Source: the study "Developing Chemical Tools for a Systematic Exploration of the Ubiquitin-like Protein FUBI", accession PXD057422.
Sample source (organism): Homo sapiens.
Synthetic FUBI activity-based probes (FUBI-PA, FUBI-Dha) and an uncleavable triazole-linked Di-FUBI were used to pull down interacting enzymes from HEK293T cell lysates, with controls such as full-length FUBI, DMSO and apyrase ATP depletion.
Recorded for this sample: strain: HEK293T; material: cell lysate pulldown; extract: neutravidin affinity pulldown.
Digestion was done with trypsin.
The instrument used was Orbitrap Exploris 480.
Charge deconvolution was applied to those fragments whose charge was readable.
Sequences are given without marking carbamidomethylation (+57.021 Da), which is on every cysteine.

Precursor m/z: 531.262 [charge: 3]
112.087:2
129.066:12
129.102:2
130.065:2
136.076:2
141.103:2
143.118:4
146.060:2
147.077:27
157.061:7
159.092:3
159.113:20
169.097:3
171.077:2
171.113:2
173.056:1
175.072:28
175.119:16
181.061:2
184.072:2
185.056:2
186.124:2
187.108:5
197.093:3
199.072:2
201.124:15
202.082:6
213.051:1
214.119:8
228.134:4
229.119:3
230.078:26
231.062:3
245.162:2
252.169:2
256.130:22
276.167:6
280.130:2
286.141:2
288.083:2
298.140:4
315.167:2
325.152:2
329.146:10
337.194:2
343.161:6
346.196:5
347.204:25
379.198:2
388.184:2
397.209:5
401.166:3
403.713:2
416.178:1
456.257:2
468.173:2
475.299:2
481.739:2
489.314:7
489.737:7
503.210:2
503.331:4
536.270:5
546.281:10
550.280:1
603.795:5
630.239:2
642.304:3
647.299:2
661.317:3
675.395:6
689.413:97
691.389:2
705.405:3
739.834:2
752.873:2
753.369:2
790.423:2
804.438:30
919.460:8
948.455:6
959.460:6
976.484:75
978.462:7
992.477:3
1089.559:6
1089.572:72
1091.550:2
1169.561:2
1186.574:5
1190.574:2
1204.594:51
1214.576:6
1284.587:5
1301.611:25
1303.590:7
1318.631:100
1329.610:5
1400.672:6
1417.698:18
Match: not identified
Observed mass: 1590.764 Da